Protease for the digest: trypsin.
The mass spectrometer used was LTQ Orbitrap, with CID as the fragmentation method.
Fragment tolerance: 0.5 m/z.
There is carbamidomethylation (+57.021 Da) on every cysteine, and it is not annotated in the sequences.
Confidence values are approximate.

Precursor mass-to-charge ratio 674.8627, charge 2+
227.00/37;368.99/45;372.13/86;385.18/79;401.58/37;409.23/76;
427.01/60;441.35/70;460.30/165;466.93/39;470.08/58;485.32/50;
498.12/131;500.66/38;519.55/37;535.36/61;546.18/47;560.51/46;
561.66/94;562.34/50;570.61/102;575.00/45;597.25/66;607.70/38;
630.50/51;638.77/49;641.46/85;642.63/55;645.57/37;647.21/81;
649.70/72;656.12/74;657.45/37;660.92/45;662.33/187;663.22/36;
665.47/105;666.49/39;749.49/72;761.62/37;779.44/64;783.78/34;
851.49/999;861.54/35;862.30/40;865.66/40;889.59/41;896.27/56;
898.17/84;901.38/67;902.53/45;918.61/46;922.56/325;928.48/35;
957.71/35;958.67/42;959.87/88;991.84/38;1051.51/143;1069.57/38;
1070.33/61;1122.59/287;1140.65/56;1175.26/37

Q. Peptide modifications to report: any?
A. Yes, record oxidation on M10.

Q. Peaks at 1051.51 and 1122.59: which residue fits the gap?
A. The step is 71.08; alanine (A) has residue mass 71.04 and matches it.

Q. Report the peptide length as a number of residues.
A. Residue count: 12.

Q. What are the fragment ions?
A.
441.35 → y3
570.61 → y4
641.46 → y5
851.49 → y7
922.56 → y8
1051.51 → y9
1122.59 → y10
561.66 → y10++
498.12 → b5
779.44 → b8
409.23 → b4-H2O
761.62 → b8-H2O

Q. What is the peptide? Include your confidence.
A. ILAEAPLAEM(+15.99)FK (secure, 99%)